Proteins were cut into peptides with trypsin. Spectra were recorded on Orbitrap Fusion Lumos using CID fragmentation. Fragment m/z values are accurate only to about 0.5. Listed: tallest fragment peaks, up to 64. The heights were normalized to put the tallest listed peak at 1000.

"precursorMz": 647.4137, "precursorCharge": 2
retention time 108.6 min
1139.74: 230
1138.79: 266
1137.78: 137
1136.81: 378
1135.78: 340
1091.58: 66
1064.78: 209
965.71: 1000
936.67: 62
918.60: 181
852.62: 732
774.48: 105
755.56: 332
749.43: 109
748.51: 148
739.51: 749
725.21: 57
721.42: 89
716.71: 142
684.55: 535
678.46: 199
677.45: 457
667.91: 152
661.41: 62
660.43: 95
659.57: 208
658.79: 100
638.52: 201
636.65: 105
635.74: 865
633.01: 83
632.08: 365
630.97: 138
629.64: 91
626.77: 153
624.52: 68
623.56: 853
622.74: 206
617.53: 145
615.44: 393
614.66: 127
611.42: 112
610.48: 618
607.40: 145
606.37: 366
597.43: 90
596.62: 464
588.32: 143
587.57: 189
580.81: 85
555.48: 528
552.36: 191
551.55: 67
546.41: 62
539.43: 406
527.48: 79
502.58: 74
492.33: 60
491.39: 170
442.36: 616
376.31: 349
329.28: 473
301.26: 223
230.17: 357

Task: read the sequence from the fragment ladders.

Precursor: m/z 647.4137; charge: 2+; neutral mass: 1292.813 Da.

y ladder, read from the C-terminal end, beginning with water plus a proton (19.018):
y1 376.31: +357.29 = K(+229.16)
y2 539.43: +163.12 = Y
y3 610.48: +71.05 = A
y4 739.51: +129.03 = E
y5 852.62: +113.11 = L/I
y6 965.71: +113.09 = L/I
From the last y ion to the intact peptide (MH+): 328.11 = V with the terminal +229.16

b ladder, starting at 1.007 for a proton, read from the N-terminus:
b1 329.28: +328.27 = V with the terminal +229.16
b2 442.36: +113.08 = L/I
b3 555.48: +113.12 = L/I
b4 684.55: +129.07 = E
b5 755.56: +71.01 = A
b6 918.60: +163.04 = Y
Delta (MH+ - H2O - last b): 357.21 = K(+229.16)

The sequence assigned to this spectrum is [+229.1629]-VLIEAYK[+229.1629], and its computed mass is 1292.811 Da. Note that the steps do not separate L from I.

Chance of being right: 95%
Labelled peaks: 301.26 is a1; 329.28 is b1; 376.31 is y1; 442.36 is b2; 527.48 is a3; 539.43 is y2; 555.48 is b3; 610.48 is y3; 611.42 is y3 13C; 638.52 is precursor-H2O++; 684.55 is b4; 739.51 is y4; 755.56 is b5; 852.62 is y5; 918.60 is b6; 965.71 is y6